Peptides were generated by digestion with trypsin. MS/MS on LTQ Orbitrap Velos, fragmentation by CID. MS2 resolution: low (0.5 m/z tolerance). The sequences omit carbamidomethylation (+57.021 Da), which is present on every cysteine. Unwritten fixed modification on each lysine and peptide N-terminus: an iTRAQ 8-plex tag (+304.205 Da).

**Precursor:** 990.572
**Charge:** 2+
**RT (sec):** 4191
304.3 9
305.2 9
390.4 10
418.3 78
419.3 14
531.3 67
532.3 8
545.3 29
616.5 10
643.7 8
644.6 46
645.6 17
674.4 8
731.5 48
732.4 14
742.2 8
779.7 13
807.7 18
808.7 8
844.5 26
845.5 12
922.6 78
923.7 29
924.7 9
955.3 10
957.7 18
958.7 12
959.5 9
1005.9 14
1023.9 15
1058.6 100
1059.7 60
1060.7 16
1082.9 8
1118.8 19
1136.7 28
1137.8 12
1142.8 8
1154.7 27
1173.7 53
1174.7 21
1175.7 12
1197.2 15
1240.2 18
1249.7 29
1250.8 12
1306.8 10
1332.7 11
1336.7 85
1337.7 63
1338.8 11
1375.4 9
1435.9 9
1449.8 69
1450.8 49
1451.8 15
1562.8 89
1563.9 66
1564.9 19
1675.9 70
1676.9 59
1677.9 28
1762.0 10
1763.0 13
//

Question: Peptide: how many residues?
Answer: Residue count: 14.

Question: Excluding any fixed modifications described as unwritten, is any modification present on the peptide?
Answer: No, none to report.

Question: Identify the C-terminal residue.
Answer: R = arginine.

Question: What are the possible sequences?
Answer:
  LLLYDTLLGELQER [0.99]

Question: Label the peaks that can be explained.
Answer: 304.3 -> y2 | 545.3 -> y4 | 674.4 -> y5 | 731.5 -> y6 | 844.5 -> y7 | 957.7 -> y8 | 1058.6 -> y9 | 1173.7 -> y10 | 1336.7 -> y11 | 1449.8 -> y12 | 1562.8 -> y13 | 418.3 -> b1 | 531.3 -> b2 | 644.6 -> b3 | 807.7 -> b4 | 922.6 -> b5 | 1136.7 -> b7 | 1249.7 -> b8 | 1306.8 -> b9 | 1435.9 -> b10 | 1118.8 -> b7-18 | 390.4 -> a1 | 616.5 -> a3 | 419.3 -> b1+i | 532.3 -> b2+i | 645.6 -> b3+i | 732.4 -> y6+i | 808.7 -> b4+i | 845.5 -> y7+i | 923.7 -> b5+i | 958.7 -> y8+i | 1059.7 -> y9+i | 1137.8 -> b7+i | 1174.7 -> y10+i | 1250.8 -> b8+i | 1337.7 -> y11+i | 1450.8 -> y12+i | 1563.9 -> y13+i

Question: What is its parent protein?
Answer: Breast cancer metastasis-suppressor 1 homolog (Brms1, Q5M7T3, Rattus norvegicus), residues 150 to 163.

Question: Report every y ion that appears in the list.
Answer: y2, y4, y5, y6, y7, y8, y9, y10, y11, y12 and y13.